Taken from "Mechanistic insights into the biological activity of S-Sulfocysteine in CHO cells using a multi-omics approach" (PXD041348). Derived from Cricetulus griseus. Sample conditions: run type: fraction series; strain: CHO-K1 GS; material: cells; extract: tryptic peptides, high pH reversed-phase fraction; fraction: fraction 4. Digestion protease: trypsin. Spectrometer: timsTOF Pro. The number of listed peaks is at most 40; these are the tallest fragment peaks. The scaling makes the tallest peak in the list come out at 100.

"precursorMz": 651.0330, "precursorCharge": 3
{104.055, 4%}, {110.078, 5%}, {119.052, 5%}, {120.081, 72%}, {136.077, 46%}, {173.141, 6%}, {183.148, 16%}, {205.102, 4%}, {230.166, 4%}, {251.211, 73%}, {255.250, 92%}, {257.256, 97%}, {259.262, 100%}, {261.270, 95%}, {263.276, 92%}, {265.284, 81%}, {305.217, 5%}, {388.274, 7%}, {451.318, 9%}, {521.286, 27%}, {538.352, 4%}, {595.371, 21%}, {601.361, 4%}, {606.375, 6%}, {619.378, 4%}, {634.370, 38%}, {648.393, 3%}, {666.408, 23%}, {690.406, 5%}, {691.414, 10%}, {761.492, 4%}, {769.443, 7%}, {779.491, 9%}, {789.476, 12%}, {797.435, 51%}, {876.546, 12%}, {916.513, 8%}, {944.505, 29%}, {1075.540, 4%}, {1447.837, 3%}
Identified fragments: {"451.318": "y(1)", "538.352": "y(2)", "595.371": "y(3)", "666.408": "y(4)", "779.491": "y(5)", "876.546": "y(6)", "521.286": "b(2)", "634.370": "b(3)", "797.435": "b(4)", "944.505": "b(5)", "1075.540": "b(6)", "648.393": "y(4)-H2O", "606.375": "a(3)", "769.443": "a(4)", "120.081": "imm(F)", "136.077": "imm(Y)"}
Shortlist:
1. [+304.2071]-TDLYFMPLAGSK[+304.2071] (99%)
PTMs: a TMTpro tag on the N-terminus and a TMTpro tag on K12
Monoisotopic mass: 1950.0782 Da
Precursor error: -0.5 ppm
Explained intensity: 33%
Backbone bonds with an ion: 10 of 11
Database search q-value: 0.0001